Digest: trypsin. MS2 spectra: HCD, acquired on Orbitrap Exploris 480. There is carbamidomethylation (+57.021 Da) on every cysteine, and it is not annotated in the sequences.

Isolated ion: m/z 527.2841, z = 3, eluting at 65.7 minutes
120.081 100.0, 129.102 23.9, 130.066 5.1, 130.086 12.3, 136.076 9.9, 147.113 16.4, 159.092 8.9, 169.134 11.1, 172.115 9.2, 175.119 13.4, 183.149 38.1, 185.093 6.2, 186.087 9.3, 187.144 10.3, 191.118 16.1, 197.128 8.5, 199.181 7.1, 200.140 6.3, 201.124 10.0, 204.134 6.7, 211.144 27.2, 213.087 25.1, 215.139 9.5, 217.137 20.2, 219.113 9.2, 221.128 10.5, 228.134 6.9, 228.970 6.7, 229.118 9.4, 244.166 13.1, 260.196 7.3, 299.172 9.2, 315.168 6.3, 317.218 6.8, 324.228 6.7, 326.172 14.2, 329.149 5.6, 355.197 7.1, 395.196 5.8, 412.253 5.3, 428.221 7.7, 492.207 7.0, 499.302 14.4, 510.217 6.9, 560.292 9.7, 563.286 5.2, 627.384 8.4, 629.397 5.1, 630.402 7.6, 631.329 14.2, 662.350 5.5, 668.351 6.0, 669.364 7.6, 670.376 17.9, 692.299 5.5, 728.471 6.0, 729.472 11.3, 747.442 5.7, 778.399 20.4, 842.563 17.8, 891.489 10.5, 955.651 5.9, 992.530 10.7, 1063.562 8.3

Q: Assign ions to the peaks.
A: 175.119 is y1 +R, 560.292 is y4 +TFH, 631.329 is y5 +A, 778.399 is y6 +F, 891.489 is y7 +L, 992.530 is y8 +T, 1063.562 is y9 +A, 219.113 is b2 +FA, 191.118 is a2, 299.172 is int. GQL, 120.081 is imm. F

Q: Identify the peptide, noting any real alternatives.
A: FAGQLATLFATFHR
Certainty: confident
Also possible: -

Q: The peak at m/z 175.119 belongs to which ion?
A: The m/z 175.119 peak is y1, meaning the last residue (R), charge 1+.

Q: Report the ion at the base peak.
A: For m/z 120.081, the assignment is imm. F: the immonium ion of phenylalanine.

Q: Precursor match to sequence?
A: Compared with the calculated m/z (527.2842), the error amounts to -0.1 ppm.

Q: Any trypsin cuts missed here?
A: Zero.